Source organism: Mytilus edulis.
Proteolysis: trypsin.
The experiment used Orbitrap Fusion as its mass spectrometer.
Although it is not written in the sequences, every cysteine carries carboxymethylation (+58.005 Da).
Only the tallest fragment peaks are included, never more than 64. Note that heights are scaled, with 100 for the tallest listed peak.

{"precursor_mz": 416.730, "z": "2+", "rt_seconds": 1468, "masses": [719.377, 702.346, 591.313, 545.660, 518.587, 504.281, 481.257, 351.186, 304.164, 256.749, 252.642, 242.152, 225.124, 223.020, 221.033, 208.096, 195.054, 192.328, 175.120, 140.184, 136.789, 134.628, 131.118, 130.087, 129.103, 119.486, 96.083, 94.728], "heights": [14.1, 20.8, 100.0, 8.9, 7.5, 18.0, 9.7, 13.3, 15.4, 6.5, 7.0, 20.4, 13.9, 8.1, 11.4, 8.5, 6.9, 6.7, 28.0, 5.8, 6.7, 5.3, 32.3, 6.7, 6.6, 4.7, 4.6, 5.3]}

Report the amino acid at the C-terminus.
The residue is arginine (R).

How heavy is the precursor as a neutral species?
Neutral mass: 831.445 Da; formula: (m/z − 1.00728) × 2.

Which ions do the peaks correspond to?
175.120: y1 | 304.164: y2 | 504.281: y4 | 252.642: y4++ | 591.313: y5 | 719.377: y6 | 242.152: b2 | 702.346: y6-NH3 | 351.186: y6-H2O++ | 225.124: b2-NH3

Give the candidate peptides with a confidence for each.
LQSSIER
Estimated confidence: 95%

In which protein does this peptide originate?
Uncharacterized protein (MEDL_49925, A0A8S3TVE5), residues 388 to 394.

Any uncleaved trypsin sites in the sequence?
None present.